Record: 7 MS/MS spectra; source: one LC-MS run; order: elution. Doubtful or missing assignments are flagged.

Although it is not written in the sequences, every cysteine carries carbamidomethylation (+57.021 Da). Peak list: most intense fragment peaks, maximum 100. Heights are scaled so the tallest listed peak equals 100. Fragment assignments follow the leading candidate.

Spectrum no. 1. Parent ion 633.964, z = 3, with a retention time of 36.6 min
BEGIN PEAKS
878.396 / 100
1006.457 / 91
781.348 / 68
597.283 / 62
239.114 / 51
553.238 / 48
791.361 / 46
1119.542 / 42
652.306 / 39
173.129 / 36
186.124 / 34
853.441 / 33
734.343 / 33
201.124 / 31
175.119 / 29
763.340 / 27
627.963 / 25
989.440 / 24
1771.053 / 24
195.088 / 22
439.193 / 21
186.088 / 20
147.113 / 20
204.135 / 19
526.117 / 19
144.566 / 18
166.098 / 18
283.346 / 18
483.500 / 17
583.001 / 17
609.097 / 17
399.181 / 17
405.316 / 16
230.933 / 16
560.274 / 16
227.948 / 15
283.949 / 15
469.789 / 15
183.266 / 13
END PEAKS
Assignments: y1 at 175.119 | internal AN at 186.088 | internal GH at 195.088 | b2 at 239.114 | b4 at 439.193 | b5 at 553.238 | y10++ at 560.274 | y5 at 597.283 | prec-H2O+++ at 627.963 | b6 at 652.306 | y6 at 734.343 | b7-H2O at 763.340 | b7 at 781.348 | y7 at 791.361 | y8 at 878.396 | y9 at 1006.457 | y10 at 1119.542
Plausible peptides:
1) HTEANVELQSGHSFGMR (high)

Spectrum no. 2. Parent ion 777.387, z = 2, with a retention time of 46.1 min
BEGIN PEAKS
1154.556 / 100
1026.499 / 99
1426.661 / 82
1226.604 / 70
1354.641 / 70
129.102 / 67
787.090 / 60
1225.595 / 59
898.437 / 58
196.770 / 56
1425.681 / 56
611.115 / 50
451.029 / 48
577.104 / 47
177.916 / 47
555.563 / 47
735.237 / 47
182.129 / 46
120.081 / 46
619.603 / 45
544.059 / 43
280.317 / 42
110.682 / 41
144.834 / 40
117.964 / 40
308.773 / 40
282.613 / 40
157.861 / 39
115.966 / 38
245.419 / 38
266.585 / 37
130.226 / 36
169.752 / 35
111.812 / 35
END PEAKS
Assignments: imm F at 120.081 | b2-H2O at 182.129 | y7 at 898.437 | y9 at 1026.499 | y11 at 1154.556 | y12 at 1225.595 | y12 M+1 at 1226.604 | y13 at 1354.641 | y14 at 1425.681
Plausible peptides:
1) KAEAGAGAATEFQFR (fairly high)

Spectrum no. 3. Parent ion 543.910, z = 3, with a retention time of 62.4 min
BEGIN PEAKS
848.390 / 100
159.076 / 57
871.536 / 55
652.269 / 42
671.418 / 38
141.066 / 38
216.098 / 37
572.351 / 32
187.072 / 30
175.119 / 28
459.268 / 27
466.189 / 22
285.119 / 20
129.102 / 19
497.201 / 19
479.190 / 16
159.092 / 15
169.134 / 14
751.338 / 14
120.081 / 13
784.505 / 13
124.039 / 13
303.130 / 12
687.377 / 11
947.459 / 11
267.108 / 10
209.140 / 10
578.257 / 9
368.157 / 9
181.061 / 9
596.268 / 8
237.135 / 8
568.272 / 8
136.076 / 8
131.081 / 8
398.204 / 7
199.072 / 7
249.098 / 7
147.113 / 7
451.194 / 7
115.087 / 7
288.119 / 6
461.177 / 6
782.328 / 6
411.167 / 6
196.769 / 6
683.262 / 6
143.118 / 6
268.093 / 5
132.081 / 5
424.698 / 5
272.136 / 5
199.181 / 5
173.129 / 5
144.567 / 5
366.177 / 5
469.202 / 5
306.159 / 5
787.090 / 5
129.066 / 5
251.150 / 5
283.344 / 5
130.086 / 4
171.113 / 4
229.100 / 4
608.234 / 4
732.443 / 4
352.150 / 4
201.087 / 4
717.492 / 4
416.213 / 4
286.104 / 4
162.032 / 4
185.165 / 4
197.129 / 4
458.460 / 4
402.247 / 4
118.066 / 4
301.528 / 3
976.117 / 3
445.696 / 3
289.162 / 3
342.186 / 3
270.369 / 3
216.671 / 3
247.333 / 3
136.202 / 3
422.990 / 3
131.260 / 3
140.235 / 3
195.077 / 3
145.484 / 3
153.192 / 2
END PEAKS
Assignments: a2 at 159.076 | imm W at 159.092 | y1 at 175.119 | b2 at 187.072 | a3 at 288.119 | y2 at 306.159 | internal EHV at 366.177 | internal TEH at 368.157 | y6++ at 424.698 | y3 at 466.189 | internal ETEH at 497.201 | y4 at 652.269 | b6 at 683.262 | y5 at 751.338 | b7 at 782.328 | y6 at 848.390 | y7 at 947.459
Plausible peptides:
1) GEETEHVPVWCMR (high)
Likely also present: SQSIVLGLNR, charge 2, m/z 543.82; its peaks: b2 at 216.098 | y2 at 289.162 | b3 at 303.130 | y3 at 402.247 | b4 at 416.213 | y4 at 459.268 | y5 at 572.351 | y6 at 671.418 | y7 at 784.505 | y8 at 871.536

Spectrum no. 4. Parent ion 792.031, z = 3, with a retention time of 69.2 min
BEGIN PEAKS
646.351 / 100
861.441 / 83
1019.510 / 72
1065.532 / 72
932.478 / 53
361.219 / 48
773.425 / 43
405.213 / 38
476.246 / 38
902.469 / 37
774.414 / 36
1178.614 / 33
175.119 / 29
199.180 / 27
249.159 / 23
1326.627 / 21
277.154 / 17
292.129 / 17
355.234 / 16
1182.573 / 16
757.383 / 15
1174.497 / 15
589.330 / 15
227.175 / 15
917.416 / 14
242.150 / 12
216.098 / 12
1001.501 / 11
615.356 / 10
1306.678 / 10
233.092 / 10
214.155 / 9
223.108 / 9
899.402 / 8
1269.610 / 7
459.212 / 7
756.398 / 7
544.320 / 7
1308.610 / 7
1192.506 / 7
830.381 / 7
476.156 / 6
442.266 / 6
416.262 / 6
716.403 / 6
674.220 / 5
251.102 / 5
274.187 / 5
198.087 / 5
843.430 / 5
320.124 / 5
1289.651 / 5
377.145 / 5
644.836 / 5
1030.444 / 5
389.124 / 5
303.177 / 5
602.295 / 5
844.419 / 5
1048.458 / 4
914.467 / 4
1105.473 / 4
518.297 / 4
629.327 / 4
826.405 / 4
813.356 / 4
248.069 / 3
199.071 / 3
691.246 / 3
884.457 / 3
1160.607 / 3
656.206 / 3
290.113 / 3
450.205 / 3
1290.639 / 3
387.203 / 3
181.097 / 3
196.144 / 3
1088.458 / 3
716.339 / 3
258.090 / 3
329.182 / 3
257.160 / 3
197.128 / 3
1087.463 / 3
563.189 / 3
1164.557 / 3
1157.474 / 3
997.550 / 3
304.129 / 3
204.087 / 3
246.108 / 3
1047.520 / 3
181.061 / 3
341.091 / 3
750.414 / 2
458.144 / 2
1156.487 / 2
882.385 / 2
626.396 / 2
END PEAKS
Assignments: y1 at 175.119 | internal QS-H2O at 198.087 | a2 at 199.180 | internal LQ-CO at 214.155 | internal QS at 216.098 | internal SY-CO at 223.108 | b2 at 227.175 | internal SY-H2O at 233.092 | internal LQ at 242.150 | internal SAS at 246.108 | internal SC at 248.069 | internal SY at 251.102 | y2-NH3 at 257.160 | y2 at 274.187 | internal LQS at 329.182 | b3 at 355.234 | y3 at 361.219 | internal CGGN at 389.124 | b4 at 442.266 | y4 at 476.246 | y5 at 589.330 | b5 at 602.295 | y6-NH3 at 629.327 | y6 at 646.351 | b7 at 716.339 | y7-H2O at 756.398 | y7-NH3 at 757.383 | y7 at 774.414 | b8-NH3 at 813.356 | b8 at 830.381 | y8-H2O at 843.430 | y8-NH3 at 844.419 | y8 at 861.441 | b9-H2O at 899.402 | y9-H2O at 914.467 | b9 at 917.416 | y9 at 932.478 | y10-H2O at 1001.501 | y10 at 1019.510 | b10-H2O at 1030.444 | b10 at 1048.458 | b11-H2O at 1087.463 | b11-NH3 at 1088.458 | b11 at 1105.473 | y11-H2O at 1164.557 | b12-H2O at 1174.497 | y11 at 1182.573 | b12 at 1192.506 | y12 at 1269.610 | y13-H2O at 1308.610 | y13 at 1326.627
Plausible peptides:
1) ILQSCGGNSMGSYSASQGIDSVR (high)

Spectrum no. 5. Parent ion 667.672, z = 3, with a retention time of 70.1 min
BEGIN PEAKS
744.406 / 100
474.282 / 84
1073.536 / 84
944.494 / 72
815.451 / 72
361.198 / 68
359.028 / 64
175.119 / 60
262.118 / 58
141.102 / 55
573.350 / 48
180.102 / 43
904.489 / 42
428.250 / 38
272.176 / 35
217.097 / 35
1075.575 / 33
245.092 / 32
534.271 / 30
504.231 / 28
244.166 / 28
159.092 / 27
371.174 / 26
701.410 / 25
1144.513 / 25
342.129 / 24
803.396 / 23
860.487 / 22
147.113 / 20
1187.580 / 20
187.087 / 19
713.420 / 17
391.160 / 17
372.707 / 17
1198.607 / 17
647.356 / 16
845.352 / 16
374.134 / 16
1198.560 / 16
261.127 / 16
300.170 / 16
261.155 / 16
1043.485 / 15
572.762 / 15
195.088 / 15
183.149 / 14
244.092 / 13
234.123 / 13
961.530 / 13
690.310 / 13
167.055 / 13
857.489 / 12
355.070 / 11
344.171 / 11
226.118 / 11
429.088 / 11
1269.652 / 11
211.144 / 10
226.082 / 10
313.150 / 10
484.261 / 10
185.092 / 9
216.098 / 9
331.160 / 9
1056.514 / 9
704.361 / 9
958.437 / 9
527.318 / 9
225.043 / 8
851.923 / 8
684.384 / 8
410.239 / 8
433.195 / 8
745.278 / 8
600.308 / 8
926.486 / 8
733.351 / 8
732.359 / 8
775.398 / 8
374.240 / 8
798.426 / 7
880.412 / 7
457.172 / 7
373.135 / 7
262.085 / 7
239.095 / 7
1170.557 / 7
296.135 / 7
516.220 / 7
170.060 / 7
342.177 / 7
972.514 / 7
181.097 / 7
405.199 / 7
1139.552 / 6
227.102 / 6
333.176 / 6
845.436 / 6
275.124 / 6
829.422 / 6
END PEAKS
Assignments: y1 at 147.113 | imm W at 159.092 | y2 at 261.155 | a2 at 272.176 | b2 at 300.170 | y6++ at 372.707 | y3 at 374.240 | y4 at 534.271 | b10++ at 572.762 | y5 at 647.356 | a6 at 704.361 | b6 at 732.359 | y6 at 744.406 | a7 at 775.398 | b7 at 803.396 | y7 at 857.489 | y8 at 972.514 | b10 at 1144.513 | y10 at 1198.607 | y11 at 1269.652
Plausible peptides:
1) LWGTHHAPEDIPICLNK (high)

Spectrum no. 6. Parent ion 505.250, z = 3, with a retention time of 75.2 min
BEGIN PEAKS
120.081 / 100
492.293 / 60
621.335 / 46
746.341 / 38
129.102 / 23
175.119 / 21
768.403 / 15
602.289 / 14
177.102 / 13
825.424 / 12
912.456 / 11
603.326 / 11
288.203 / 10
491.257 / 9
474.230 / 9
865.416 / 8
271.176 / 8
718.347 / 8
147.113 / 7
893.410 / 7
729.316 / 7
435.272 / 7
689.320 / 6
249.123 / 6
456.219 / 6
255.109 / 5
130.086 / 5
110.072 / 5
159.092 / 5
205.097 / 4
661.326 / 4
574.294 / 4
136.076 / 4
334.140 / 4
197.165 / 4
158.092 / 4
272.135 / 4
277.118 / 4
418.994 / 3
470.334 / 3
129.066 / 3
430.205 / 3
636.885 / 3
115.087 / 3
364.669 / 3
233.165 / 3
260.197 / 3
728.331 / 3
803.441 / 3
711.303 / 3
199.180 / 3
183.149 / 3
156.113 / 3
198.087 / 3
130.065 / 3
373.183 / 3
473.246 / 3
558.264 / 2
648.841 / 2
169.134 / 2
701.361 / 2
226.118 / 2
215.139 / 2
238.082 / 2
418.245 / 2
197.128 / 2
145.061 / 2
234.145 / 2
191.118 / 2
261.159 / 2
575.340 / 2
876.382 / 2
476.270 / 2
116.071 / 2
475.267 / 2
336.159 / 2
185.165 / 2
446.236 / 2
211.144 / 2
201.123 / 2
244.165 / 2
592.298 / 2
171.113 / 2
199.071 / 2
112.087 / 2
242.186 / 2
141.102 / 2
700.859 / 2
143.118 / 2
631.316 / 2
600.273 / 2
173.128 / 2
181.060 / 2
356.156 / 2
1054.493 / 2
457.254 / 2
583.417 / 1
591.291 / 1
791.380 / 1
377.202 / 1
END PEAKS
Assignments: imm F at 120.081 | y1-H2O at 129.102 | y1-NH3 at 130.086 | b3-H2O++ at 141.102 | y1 at 147.113 | y3-H2O++ at 159.092 | y2 at 234.145 | b2 at 242.186 | y6++ at 356.156 | a4 at 418.245 | b4 at 446.236 | y6 at 711.303 | b7 at 803.441
Plausible peptides:
1) KIGM[Oxidation]PFLECSTSK (low)

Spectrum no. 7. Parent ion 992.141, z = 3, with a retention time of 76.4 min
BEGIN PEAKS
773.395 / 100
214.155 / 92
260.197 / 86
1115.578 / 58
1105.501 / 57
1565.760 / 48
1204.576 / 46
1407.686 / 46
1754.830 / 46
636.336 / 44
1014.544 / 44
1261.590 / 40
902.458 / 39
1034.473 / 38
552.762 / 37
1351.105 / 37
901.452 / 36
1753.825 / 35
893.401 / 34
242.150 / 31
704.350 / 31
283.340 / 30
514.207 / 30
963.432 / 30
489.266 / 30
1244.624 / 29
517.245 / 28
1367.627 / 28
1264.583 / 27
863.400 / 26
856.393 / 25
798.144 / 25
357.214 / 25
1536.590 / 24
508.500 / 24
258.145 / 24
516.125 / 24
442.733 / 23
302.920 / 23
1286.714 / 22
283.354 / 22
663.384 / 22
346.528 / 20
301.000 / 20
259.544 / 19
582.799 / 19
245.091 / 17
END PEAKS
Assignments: a2 at 214.155 | b2 at 242.150 | internal IGS at 258.145 | y2 at 260.197 | y3-H2O at 357.214 | y4 at 489.266 | internal HFND at 514.207 | b10-H2O++ at 517.245 | b11-H2O++ at 552.762 | y5 at 636.336 | y11++ at 704.350 | y6 at 773.395 | b8-NH3 at 863.400 | y7 at 901.452 | y7 M+1 at 902.458 | y8 at 1014.544 | b10-NH3 at 1034.473 | b11-NH3 at 1105.501 | y9 at 1115.578 | b12-NH3 at 1204.576 | y10 at 1244.624 | b13-NH3 at 1261.590 | y11 at 1407.686 | y13 at 1565.760 | y15 at 1753.825 | y15 M+1 at 1754.830
Plausible peptides:
1) QIGSTQHQGNAVGMGTYETIQHFNDIK (fairly high)

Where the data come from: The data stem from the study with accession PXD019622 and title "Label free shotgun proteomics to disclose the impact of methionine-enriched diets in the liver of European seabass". Sampled organism(s): Dicentrarchus labrax. Recorded for this sample: material: liver; time: 85 days of feeding. The peptides come from proteins digested with trypsin. Note that the instrument was Q Exactive.